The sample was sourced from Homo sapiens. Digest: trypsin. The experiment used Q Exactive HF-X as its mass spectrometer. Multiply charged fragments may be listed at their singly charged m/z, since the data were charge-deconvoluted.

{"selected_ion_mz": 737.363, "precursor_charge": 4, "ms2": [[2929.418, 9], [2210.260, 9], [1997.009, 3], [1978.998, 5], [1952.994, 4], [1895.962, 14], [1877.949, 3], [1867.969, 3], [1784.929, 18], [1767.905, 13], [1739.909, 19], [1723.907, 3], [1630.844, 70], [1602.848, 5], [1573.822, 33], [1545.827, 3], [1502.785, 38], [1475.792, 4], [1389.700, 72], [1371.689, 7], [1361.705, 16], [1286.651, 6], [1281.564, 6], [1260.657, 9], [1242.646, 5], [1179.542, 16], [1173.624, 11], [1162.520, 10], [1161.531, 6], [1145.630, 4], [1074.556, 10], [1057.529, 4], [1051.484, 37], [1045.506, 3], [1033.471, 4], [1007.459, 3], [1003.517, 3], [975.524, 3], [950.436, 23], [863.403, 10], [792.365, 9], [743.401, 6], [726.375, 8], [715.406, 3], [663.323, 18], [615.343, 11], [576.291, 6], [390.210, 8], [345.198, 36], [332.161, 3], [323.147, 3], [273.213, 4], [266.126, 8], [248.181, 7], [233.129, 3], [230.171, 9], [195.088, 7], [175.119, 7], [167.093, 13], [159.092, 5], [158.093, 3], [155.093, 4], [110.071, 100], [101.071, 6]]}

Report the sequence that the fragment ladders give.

With m/z 737.363 and charge 4+, the precursor has a neutral mass of 2945.423 Da.

y series (read from the C-terminus; start 19.018, water plus a proton):
y1 175.119: +156.101 = R
y(n) 390.210: +215.091 = a gap that fits N + T, or Q + S (order open)
y(n) 576.291: +186.081 = W
y(n) 663.323: +87.032 = S
y(n) 792.365: +129.042 = E
y(n) 863.403: +71.038 = A
y(n) 950.436: +87.033 = S
y(n) 1051.484: +101.048 = T
y(n) 1179.542: +128.058 = Q
Difference between MH+ and the last y ion: 1766.89 = residues left unassigned

b ions read from the N-terminal end; the starting point is a proton (1.007):
b1 345.198: +344.191 = a gap consistent with D, after taking off the terminal +229.16
b3 615.343: +270.145 = a gap that fits N + R (order open)
b4 743.401: +128.058 = Q
b6 1003.517: +260.116 = a gap that fits L/I + M(+15.99), or P + Y (order open)
b7 1074.556: +71.039 = A
b8 1173.624: +99.068 = V
b9 1260.657: +87.033 = S
b10 1389.700: +129.043 = E
b11 1502.785: +113.085 = L/I
b12 1573.822: +71.037 = A
b13 1630.844: +57.022 = G
b14 1767.905: +137.061 = H
b15 1895.962: +128.057 = Q
b16 1997.009: +101.047 = T

What the steps support is <gap 344.191><gap 270.145>Q<gap 260.116>AVSELAGHQTSAESW<gap 215.091>R; they leave the rest open. Leu and Ile weigh the same, so both are written L.

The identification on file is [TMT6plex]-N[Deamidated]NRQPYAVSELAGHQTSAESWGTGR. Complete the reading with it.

344.191: [TMT6plex]-N[Deamidated], 344.190 by calculation
270.145: NR, 270.144 by calculation
260.116: PY, 260.116 by calculation
215.091: GTG, 215.091 by calculation
The whole peptide comes to 2945.422 Da, against 2945.423 measured.

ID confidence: confident, 98%
Fragment matches:
m/z 175.119: y1 +R
m/z 390.210: y4 +GTG
m/z 576.291: y5 +W
m/z 663.323: y6 +S
m/z 332.161: y6(2+)
m/z 792.365: y7 +E
m/z 863.403: y8 +A
m/z 950.436: y9 +S
m/z 1051.484: y10 +T
m/z 1179.542: y11 +Q
m/z 345.198: b1 +[TMT6plex]-N[Deamidated]
m/z 615.343: b3 +NR
m/z 743.401: b4 +Q
m/z 1003.517: b6 +PY
m/z 1074.556: b7 +A
m/z 1173.624: b8 +V
m/z 1260.657: b9 +S
m/z 1389.700: b10 +E
m/z 1502.785: b11 +L
m/z 1573.822: b12 +A
m/z 1630.844: b13 +G
m/z 1767.905: b14 +H
m/z 1895.962: b15 +Q
m/z 1997.009: b16 +T
m/z 158.093: y1-NH3
m/z 1033.471: y10-H2O
m/z 1161.531: y11-H2O
m/z 1162.520: y11-NH3
m/z 726.375: b4-NH3
m/z 1057.529: b7-NH3
m/z 1242.646: b9-H2O
m/z 1371.689: b10-H2O
m/z 1877.949: b15-H2O
m/z 1978.998: b16-H2O
m/z 715.406: a4
m/z 975.524: a6
m/z 1145.630: a8
m/z 1361.705: a10
m/z 1545.827: a12
m/z 1602.848: a13
m/z 1739.909: a14
m/z 1867.969: a15
m/z 167.093: GH-CO internal
m/z 195.088: GH internal
m/z 266.126: HQ internal
m/z 323.147: GHQ internal
m/z 101.071: Imm-Q
m/z 110.071: Imm-H
m/z 159.092: Imm-W
m/z 230.171: cleaved tag